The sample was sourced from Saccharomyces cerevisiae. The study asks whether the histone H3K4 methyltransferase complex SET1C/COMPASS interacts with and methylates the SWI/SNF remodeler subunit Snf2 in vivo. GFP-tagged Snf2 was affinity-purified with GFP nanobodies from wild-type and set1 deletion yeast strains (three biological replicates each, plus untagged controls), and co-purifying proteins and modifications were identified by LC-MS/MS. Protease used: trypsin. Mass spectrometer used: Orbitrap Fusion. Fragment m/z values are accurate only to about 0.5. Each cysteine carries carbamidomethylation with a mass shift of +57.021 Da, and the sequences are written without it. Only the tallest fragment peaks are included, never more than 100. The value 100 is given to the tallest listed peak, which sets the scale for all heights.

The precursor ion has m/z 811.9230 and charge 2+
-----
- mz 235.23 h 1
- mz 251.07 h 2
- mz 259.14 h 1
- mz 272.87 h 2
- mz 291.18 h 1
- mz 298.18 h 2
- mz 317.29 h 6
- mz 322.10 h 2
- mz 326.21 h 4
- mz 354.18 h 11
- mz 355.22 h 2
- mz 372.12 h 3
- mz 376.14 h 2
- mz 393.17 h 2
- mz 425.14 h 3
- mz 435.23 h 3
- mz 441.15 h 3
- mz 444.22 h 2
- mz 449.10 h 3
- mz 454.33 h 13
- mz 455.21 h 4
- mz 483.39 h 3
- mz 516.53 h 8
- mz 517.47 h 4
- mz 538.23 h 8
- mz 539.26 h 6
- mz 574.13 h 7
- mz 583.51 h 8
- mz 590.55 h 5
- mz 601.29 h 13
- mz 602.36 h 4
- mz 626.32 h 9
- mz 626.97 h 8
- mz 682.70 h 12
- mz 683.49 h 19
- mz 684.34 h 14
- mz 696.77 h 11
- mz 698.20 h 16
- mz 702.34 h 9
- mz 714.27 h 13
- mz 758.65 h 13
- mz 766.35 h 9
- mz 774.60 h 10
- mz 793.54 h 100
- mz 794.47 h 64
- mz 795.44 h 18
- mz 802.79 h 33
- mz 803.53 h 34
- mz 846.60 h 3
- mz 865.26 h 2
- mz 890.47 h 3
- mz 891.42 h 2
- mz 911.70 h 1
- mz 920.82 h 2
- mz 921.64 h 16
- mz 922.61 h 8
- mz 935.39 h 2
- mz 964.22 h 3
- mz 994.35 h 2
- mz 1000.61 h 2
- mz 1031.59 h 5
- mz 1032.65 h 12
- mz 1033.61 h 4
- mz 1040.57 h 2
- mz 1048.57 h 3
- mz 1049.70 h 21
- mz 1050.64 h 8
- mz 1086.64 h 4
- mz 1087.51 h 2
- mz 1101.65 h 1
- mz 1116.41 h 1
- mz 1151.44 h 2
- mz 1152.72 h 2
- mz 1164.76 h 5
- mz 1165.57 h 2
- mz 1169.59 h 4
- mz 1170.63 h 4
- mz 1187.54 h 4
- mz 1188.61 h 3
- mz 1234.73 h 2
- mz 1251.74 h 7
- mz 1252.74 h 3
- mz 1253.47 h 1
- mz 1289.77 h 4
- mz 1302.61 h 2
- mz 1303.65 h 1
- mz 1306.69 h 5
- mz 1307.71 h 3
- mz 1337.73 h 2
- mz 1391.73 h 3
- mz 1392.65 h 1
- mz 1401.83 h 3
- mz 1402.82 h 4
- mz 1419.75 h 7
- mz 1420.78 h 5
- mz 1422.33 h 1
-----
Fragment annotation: -
ID: no peptide assigned
Neutral mass: 1621.831 Da